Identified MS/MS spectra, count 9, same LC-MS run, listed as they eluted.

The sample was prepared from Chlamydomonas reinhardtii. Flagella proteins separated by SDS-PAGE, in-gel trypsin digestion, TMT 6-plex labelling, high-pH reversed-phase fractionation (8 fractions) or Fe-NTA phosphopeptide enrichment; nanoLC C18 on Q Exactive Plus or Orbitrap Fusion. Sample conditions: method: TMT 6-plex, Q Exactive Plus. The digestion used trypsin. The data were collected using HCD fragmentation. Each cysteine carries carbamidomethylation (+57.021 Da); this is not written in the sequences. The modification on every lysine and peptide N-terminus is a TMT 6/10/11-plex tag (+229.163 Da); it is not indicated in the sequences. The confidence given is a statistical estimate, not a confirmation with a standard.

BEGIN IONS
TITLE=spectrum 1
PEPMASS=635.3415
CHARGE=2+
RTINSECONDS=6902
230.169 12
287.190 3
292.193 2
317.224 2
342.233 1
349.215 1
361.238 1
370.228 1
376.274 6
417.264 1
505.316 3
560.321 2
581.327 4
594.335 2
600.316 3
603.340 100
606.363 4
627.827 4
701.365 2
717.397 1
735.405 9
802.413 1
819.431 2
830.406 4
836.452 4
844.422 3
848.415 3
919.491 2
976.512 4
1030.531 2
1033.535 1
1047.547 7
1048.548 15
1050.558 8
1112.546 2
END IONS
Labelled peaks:
376.274 y1
505.316 y2
606.363 y3
735.405 y4
836.452 y5
287.190 b1
717.397 y4-H2O
819.431 y5-NH3
919.491 y6-CH4SO
370.228 b2-CH4SO
600.316 b4-CH4SO
701.365 b5-CH4SO
830.406 b6-CH4SO
603.340 p-CH4SO²⁺
230.169 tag ion
Top hit: GM(ox)TETEK, 0.90
Molecular formula: C47[13C]8H94N10[15N]2O19S
Observed mass: 1268.668 Da
Order taken from the database: none

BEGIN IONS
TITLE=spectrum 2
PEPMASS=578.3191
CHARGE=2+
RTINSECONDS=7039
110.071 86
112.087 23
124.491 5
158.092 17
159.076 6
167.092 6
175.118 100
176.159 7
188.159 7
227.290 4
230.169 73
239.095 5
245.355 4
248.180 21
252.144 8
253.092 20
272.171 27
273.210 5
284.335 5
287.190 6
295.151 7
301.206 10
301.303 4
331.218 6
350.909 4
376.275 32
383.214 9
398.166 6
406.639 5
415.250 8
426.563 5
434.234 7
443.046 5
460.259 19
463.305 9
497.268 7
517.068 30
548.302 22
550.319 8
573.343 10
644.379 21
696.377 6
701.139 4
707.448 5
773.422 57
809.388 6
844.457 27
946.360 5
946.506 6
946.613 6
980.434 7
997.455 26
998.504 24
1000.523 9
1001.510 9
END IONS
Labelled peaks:
175.118 y1
383.214 y3
696.377 y6
331.218 b1
460.259 b2
573.343 b3
644.379 b4
773.422 b5
844.457 b6
158.092 y1-NH3
295.151 y2-NH3
110.071 H immonium
112.087 R-NH3 immonium
230.169 tag ion
Top hit: TELAEAHR, 0.99
Molecular formula: C46[13C]4H83N14[15N]O16
From protein: cGMP-dependent protein kinase (CHLRE_12g493250v5, A8JDQ7)
Protein positions: 689-696
Observed mass: 1154.624 Da
Order taken from the database: none

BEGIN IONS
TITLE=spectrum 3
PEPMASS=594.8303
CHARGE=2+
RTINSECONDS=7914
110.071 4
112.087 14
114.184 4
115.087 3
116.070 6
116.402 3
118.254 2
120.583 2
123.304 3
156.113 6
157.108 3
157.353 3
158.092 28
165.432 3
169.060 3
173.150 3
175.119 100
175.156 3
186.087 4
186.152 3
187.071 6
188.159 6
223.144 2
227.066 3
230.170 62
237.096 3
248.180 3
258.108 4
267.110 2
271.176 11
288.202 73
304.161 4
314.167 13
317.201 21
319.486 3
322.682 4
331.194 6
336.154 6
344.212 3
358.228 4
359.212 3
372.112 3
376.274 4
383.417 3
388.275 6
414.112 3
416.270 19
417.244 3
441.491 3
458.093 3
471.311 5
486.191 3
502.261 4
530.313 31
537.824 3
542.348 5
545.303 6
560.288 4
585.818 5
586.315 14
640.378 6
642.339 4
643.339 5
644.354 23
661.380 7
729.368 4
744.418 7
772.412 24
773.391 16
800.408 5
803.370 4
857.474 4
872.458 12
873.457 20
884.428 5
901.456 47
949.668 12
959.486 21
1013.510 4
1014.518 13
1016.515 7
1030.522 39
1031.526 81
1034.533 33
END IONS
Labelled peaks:
175.119 y1
288.202 y2
417.244 y3
545.303 y4
773.391 y6
872.458 y7
317.201 b1
416.270 b2
530.313 b3
644.354 b4
772.412 b5
901.456 b6
157.108 y1-H2O
158.092 y1-NH3
271.176 y2-NH3
884.428 b6-NH3
388.275 a2
744.418 a5
873.457 a6
585.818 p-H2O²⁺
586.315 p-NH3²⁺
258.108 QE internal
486.191 NNQE internal
112.087 R-NH3 immonium
230.170 tag ion
Top hit: SVNNQELR, 0.99
Molecular formula: C46[13C]4H86N15[15N]O17
From protein: Ion transport domain-containing protein (CHLRE_10g434600v5, A0A2K3DA34)
Protein positions: 1793-1800
Observed mass: 1187.646 Da
Order taken from the database: none

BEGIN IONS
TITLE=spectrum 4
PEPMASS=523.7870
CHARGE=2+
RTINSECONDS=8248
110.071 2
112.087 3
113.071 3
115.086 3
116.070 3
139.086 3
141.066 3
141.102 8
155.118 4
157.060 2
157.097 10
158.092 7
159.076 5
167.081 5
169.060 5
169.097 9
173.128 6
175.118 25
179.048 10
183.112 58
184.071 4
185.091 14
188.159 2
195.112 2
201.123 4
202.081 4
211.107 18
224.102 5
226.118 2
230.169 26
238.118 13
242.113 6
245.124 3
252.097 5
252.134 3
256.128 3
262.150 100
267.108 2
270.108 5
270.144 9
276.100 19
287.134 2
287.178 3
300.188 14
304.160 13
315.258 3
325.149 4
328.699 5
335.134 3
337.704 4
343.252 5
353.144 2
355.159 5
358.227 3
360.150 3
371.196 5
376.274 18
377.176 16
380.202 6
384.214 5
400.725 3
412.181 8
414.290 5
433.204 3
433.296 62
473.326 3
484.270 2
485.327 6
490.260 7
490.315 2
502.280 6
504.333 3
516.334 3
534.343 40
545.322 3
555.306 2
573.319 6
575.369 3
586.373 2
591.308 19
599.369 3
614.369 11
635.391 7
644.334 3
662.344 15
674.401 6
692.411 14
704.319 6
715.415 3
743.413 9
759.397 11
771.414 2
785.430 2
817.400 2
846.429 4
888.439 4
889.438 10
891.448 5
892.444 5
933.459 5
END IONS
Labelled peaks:
175.118 y1
304.160 y2
433.204 y3
704.319 y6
343.252 b1
414.290 b2
485.327 b3
614.369 b4
743.413 b5
158.092 y1-NH3
287.134 y2-NH3
315.258 a1
586.373 a4
715.415 a5
112.087 R-NH3 immonium
230.169 tag ion
Top hit: LAAEEER, 0.90
Molecular formula: C41[13C]4H76N11[15N]O16
Observed mass: 1045.559 Da
Order taken from the database: none

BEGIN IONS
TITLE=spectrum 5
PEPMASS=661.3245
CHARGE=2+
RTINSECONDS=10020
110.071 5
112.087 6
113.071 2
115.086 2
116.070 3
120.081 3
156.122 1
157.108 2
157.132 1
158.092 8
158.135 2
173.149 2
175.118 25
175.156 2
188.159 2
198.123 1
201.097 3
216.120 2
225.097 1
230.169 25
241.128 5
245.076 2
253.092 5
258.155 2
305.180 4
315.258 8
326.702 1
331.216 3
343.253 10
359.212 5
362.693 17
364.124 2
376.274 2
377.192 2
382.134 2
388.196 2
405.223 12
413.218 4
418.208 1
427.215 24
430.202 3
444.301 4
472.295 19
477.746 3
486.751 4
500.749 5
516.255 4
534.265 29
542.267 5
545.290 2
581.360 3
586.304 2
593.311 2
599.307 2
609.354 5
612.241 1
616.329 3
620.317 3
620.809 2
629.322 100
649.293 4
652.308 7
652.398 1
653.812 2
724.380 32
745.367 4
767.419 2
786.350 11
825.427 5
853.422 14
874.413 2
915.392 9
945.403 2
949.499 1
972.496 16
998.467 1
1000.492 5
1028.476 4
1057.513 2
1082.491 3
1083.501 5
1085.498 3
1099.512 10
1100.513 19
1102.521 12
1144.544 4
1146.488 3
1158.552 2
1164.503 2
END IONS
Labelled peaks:
175.118 y1
343.253 b1
472.295 b2
609.354 b3
724.380 b4
362.693 b4²⁺
853.422 b5
427.215 b5²⁺
1000.492 b6
500.749 b6²⁺
157.108 y1-H2O
158.092 y1-NH3
258.155 y2-CH4SO
405.223 y3-CH4SO
534.265 y4-CH4SO
649.293 y5-CH4SO
786.350 y6-CH4SO
915.392 y7-CH4SO
418.208 b5-H2O²⁺
315.258 a1
444.301 a2
581.360 a3
825.427 a5
972.496 a6
629.322 p-CH4SO²⁺
364.124 EHD-H2O internal
382.134 EHD internal
110.071 H immonium
112.087 R-NH3 immonium
120.081 F immonium
230.169 tag ion
Top hit: LEHDEFM(ox)R, 0.99
Molecular formula: C54[13C]4H89N14[15N]O18S
From protein: Cilia- and flagella-associated protein 45 (CFAP45, A8I9E8)
Protein positions: 397-404
Observed mass: 1320.634 Da
Order taken from the database: none

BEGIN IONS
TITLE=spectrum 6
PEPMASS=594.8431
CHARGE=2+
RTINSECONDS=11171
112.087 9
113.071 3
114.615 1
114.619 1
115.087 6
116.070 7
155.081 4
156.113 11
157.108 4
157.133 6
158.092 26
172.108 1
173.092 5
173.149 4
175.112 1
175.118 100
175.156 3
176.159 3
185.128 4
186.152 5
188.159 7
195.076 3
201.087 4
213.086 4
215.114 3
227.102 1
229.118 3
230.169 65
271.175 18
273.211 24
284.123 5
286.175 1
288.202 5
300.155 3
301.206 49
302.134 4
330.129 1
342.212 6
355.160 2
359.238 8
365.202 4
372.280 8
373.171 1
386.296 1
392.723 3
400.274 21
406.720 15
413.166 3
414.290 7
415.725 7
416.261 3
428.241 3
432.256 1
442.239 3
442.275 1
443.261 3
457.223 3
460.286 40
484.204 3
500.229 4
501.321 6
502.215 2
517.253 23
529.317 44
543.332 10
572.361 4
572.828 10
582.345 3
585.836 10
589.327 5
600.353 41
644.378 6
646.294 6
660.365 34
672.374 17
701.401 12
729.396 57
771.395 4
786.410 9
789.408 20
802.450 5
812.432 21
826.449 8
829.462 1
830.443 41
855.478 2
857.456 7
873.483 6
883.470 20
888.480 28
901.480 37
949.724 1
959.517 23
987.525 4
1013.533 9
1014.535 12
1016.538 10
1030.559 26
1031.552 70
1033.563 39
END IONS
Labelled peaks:
175.118 y1
288.202 y2
359.238 y3
460.286 y4
589.327 y5
660.365 y6
789.408 y7
888.480 y8
301.206 b1
400.274 b2
529.317 b3
600.353 b4
729.396 b5
830.443 b6
901.480 b7
157.108 y1-H2O
158.092 y1-NH3
271.175 y2-NH3
342.212 y3-NH3
442.275 y4-H2O
443.261 y4-NH3
771.395 y7-H2O
582.345 b4-H2O
812.432 b6-H2O
883.470 b7-H2O
273.211 a1
372.280 a2
501.321 a3
572.361 a4
701.401 a5
802.450 a6
873.483 a7
585.836 p-H2O²⁺
155.081 TA-H2O internal
157.133 AL-CO internal
173.092 TA internal
185.128 AL internal
201.087 EA internal
229.118 VE internal
284.123 AET-H2O internal
286.175 TAL internal
300.155 VEA internal
302.134 AET internal
330.129 EAE internal
373.171 AETA internal
112.087 R-NH3 immonium
230.169 tag ion
Top hit: AVEAETALR, 0.99
Molecular formula: C48[13C]4H90N13[15N]O17
From protein: Uncharacterized protein (CHLRE_06g275950v5, A0A2K3DNN1)
Protein positions: 1890-1898
Observed mass: 1187.672 Da
Order taken from the database: none
Probably co-isolated: ALEEPGMGR/2 at m/z 594.82, with b2 414.290, y5 517.253, b3 543.332, y6 646.294, b4 672.374, b6 826.449

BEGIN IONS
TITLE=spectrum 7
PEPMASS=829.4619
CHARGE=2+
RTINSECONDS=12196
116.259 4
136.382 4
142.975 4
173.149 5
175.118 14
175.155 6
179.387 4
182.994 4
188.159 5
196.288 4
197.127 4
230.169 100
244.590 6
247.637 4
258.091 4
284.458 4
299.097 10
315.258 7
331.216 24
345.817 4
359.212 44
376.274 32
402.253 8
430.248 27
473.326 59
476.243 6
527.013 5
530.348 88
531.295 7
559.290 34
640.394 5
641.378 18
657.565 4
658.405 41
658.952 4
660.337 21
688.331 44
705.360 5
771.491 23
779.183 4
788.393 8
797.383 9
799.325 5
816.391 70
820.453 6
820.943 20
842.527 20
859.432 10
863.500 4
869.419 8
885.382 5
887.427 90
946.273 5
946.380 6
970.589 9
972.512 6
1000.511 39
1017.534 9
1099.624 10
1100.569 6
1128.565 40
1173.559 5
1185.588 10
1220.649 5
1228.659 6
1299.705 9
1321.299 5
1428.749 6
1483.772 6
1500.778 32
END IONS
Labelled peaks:
376.274 y1
473.326 y2
530.348 y3
658.405 y4
771.491 y5
842.527 y6
970.589 y7
1099.624 y8
1228.659 y9
1299.705 y10
359.212 b1
430.248 b2
559.290 b3
688.331 b4
816.391 b5
887.427 b6
1000.511 b7
1128.565 b8
1185.588 b9
640.394 y4-H2O
641.378 y4-NH3
869.419 b6-H2O
331.216 a1
402.253 a2
531.295 a3
660.337 a4
788.393 a5
859.432 a6
972.512 a7
1100.569 a8
820.453 p-H2O²⁺
820.943 p-NH3²⁺
230.169 tag ion
Top hit: EAEEQALQGPK, 0.99
Molecular formula: C66[13C]8H122N16[15N]2O24
Observed mass: 1656.909 Da
Order taken from the database: none

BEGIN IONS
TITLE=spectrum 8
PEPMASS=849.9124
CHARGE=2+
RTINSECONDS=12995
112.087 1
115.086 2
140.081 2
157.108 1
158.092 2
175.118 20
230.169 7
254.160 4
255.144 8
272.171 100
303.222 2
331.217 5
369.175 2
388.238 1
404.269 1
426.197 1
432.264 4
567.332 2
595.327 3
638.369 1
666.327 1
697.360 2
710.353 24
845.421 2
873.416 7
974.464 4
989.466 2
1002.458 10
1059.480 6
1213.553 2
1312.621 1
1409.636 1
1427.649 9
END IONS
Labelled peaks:
175.118 y1
272.171 y2
697.360 y7
989.466 y9
331.217 b1
432.264 b2
595.327 b3
710.353 b4
873.416 b5
1002.458 b6
1059.480 b7
1213.553 b9
1312.621 b10
1427.649 b11
157.108 y1-H2O
158.092 y1-NH3
254.160 y2-H2O
255.144 y2-NH3
1409.636 b11-H2O
303.222 a1
404.269 a2
567.332 a3
845.421 a5
974.464 a6
369.175 PGVD internal
112.087 R-NH3 immonium
230.169 tag ion
Top hit: TTYDYEGPGVDPR, 0.99
Molecular formula: C72[13C]4H112N17[15N]O26
Observed mass: 1697.810 Da
Order taken from the database: P8-G9

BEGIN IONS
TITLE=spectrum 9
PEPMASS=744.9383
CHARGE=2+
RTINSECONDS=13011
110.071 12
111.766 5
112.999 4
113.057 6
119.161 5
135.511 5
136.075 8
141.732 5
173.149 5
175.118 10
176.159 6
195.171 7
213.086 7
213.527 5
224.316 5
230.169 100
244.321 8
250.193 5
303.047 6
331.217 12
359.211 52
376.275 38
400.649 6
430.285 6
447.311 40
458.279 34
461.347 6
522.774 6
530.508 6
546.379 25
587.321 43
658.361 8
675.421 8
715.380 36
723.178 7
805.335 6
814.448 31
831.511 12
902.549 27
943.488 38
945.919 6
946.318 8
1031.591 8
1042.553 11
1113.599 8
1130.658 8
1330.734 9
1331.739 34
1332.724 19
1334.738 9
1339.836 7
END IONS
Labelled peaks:
376.275 y1
447.311 y2
546.379 y3
675.421 y4
831.511 y6
902.549 y7
1031.591 y8
1130.658 y9
359.211 b1
458.279 b2
587.321 b3
658.361 b4
715.380 b5
814.448 b6
943.488 b7
1042.553 b8
1113.599 b9
331.217 a1
430.285 a2
230.169 tag ion
Top hit: EVEAGVEVAK, 0.99
Molecular formula: C60[13C]8H115N13[15N]2O21
From protein: NACHT domain-containing protein (CHLRE_17g723450v5, A0A2K3CQG1)
Protein positions: 1212-1221
Observed mass: 1487.862 Da
Order taken from the database: none